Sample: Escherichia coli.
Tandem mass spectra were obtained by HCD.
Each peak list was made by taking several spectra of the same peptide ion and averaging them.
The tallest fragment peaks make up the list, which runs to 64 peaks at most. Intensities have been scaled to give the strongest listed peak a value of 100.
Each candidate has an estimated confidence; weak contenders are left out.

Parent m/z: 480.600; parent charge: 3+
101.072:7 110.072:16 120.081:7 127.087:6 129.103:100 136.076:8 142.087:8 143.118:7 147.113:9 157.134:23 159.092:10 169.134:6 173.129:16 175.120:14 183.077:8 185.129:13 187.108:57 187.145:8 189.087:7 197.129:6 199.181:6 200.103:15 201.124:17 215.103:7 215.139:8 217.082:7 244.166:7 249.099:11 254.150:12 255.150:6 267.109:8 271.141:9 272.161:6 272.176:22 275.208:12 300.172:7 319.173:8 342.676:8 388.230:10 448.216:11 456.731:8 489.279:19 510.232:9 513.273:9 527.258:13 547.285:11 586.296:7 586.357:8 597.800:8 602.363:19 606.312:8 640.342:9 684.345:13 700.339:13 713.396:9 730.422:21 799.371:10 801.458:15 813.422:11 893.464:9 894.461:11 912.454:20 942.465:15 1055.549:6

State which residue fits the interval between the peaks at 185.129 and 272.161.
The gap comes to 87.032. The residue that fits is serine (S), residue mass 87.032.

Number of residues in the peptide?
The peptide has 13 residues.

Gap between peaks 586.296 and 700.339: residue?
The peaks are 114.043 apart, matching asparagine (N) with residue mass 114.043.

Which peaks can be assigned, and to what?
y1-H2O	129.103
a2	157.134
imm H	110.072
y8	942.465
y6	700.339
b2	185.129
b3-H2O	254.150
y7	813.422
y1	147.113
a3	244.166
y5	586.296
y9	1055.549
b3	272.161

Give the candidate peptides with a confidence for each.
LASLIEINSTNHK [secure, 99%]